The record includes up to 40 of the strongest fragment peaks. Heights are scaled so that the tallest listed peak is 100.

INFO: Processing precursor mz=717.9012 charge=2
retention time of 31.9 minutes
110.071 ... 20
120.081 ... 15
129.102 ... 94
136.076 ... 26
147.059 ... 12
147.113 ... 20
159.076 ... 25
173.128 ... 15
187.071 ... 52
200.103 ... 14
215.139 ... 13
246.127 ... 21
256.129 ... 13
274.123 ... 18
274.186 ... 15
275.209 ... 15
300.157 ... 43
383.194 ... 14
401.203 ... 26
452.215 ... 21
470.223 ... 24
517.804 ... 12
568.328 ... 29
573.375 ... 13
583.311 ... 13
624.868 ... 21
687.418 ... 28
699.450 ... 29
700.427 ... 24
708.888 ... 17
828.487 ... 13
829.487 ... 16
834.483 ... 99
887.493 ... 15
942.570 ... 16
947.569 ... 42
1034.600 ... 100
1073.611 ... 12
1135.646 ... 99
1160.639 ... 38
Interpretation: DALTSIFNGQIKK
Probability correct: 0.99
Lower-ranked matches: n/a
Mods: none | Formula: C64H107N17O20 | Explained intensity: 69% | Cleavages seen: 9 of 12 | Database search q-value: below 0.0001 | From protein: Glutamine amidotransferase class-II (Amuc_0458, B2UNI4) | Residues: 77-89 | Organism: Akkermansia muciniphila | Stretches of unproven order: D1-A2, G9-I11
Peak assignments:
ion	m/z
imm. F	120.081
y1-H2O+	129.102
y1+	147.113
a2+	159.076
b2+	187.071
int LT	215.139
y2+	275.209
b3+	300.157
b4-H2O+	383.194
b4+	401.203
b5-H2O+	470.223
y9++	517.804
y10++	568.328
y5+	573.375
b6-H2O+	583.311
y11++	624.868
y6+	687.418
y7+	834.483
y8+	947.569
y9+	1034.600
y10+	1135.646

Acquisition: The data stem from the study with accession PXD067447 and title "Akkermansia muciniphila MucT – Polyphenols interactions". The sample originates from Akkermansia muciniphila ATCC BAA-835. Experimental condition: strain: MucT (ATCC BAA-835); material: cells; medium: basal medium; treatment: vehicle control; time: 21 h. Proteolysis was carried out with trypsin. Instrument: Orbitrap Exploris 480, HCD.